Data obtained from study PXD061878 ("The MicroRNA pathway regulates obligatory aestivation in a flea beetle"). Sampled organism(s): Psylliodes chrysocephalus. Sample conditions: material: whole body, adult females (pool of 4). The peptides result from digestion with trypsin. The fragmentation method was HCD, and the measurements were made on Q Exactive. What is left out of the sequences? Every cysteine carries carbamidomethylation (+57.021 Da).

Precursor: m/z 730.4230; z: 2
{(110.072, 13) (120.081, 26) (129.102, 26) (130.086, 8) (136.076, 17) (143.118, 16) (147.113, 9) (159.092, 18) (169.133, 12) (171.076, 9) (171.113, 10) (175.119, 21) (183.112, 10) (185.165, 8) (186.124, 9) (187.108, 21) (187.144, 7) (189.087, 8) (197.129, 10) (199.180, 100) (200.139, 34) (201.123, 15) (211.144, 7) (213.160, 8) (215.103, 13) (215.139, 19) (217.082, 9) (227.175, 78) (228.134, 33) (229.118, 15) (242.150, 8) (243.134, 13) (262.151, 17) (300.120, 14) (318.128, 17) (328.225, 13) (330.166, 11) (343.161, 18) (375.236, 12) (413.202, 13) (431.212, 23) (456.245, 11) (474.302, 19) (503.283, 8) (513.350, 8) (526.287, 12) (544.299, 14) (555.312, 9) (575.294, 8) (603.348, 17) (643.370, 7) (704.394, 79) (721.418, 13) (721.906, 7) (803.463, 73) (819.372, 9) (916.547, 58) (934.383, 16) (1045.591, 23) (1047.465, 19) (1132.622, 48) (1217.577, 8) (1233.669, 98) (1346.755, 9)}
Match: ILTSELVTEVLSR (prob. 0.99)
PTMs: none
Molecular formula: C64H114N16O22
Theoretical neutral mass: 1458.8294 Da
Matched intensity: 69%
Backbone bonds with an ion: 12 of 12
Protein match: Tubulin-specific chaperone D (PSYICH_LOCUS5068, A0A9P0CS42)
Residues: 867-879
Measured neutral mass: 1458.831 Da
Ions assigned:
m/z 175.119: y1
m/z 262.151: y2
m/z 375.236: y3
m/z 474.302: y4
m/z 603.348: y5
m/z 704.394: y6
m/z 803.463: y7
m/z 916.547: y8
m/z 1045.591: y9
m/z 1132.622: y10
m/z 1233.669: y11
m/z 1346.755: y12
m/z 227.175: b2
m/z 328.225: b3
m/z 544.299: b5
m/z 526.287: b5-18
m/z 199.180: a2
m/z 721.418: prec-18(2+)
m/z 721.906: prec-17(2+)
m/z 171.076: int TS-18
m/z 183.112: int VT-18
m/z 185.165: int LV-28
m/z 187.144: int LT-28
m/z 189.087: int TS
m/z 197.129: int LT-18
m/z 201.123: int VT
m/z 213.160: int LV
m/z 215.139: int LT
m/z 217.082: int SE
m/z 229.118: int EV
m/z 243.134: int EL
m/z 300.120: int TSE-18
m/z 318.128: int TSE
m/z 330.166: int SEL
m/z 431.212: int LTSE